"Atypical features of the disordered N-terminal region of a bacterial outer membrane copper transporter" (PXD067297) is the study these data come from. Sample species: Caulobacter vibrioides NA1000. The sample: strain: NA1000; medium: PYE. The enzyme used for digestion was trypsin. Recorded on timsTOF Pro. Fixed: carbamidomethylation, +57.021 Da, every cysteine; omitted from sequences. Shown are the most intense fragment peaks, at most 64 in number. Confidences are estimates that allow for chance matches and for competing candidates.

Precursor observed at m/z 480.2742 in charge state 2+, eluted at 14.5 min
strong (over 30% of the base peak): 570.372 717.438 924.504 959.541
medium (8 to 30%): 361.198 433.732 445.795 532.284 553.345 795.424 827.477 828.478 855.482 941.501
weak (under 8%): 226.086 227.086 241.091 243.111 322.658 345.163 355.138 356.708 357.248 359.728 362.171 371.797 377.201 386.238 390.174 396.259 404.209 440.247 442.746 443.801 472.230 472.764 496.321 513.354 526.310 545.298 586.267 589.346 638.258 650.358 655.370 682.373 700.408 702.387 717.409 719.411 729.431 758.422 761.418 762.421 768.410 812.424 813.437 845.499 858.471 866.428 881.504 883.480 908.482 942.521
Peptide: NQFGRPLK
ID confidence: very high, 99%
Alternative assignments: none close
Calculated monoisotopic mass: 958.5348 Da | Error: -1.0 ppm | Intensity explained: 49% | Cleavages seen: 6 of 7 | Neutral mass: 958.534 Da | Residues whose order the peaks leave open: P6-L7
Interpreted peaks: b2-NH3+ (226.086), b2+ (243.111), y3+ (357.248), internal-FGR (361.198), b3+ (390.174), y4-NH3+ (496.321), y4+ (513.354), y5-NH3+ (553.345), y5+ (570.372), b5-NH3+ (586.267), y6-NH3+ (700.408), y6+ (717.438), b7-H2O+ (795.424), b7+ (813.437), y7-NH3+ (828.478), y7+ (845.499), p+ (959.541)